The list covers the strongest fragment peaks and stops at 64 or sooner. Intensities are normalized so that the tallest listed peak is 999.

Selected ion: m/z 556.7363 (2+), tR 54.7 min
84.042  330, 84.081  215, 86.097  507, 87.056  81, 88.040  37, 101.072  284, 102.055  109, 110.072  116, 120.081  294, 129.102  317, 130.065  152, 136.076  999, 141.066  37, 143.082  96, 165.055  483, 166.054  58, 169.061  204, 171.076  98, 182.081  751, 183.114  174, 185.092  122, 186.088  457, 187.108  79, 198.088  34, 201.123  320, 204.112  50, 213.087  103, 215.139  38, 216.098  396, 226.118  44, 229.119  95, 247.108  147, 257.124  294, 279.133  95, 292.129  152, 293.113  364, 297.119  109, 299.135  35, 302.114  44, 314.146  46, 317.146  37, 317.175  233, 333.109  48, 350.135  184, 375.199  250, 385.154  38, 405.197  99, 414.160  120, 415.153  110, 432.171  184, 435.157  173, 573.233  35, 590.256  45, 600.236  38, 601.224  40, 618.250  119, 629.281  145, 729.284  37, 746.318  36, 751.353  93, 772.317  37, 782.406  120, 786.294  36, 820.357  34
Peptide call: NTTDWQGQY
Probability correct: 99%
Elemental formula: C48H65N13O18; Monoisotopic mass: 1111.4571 Da; Error: +0.9 ppm; From protein: Phosphofurin acidic cluster sorting protein 1 (PACS1, Q6VY07); Protein positions: 570-578; Organism: Homo sapiens; Neutral mass: 1111.458 Da
Assigned peaks: 182.081 y1 +Y; 216.098 b2 +NT; 317.146 b3 +T; 432.171 b4 +D; 618.250 b5 +W; 746.318 b6 +Q; 292.129 y2-H2O; 293.113 y2-NH3; 350.135 y3-NH3; 198.088 b2-H2O; 299.135 b3-H2O; 414.160 b4-H2O; 415.153 b4-NH3; 600.236 b5-H2O; 601.224 b5-NH3; 729.284 b6-NH3; 786.294 b7-NH3; 87.056 a1; 590.256 a5; 314.146 QGQ internal; 88.040 immonium D; 101.072 immonium Q; 136.076 immonium Y

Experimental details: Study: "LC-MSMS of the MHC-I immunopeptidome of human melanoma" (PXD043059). Organism of origin: Homo sapiens. Sample details: extract: MHC class I immunoprecipitated peptides. Proteolytic digestion was not part of the sample preparation. Acquisition was done on orbitrap.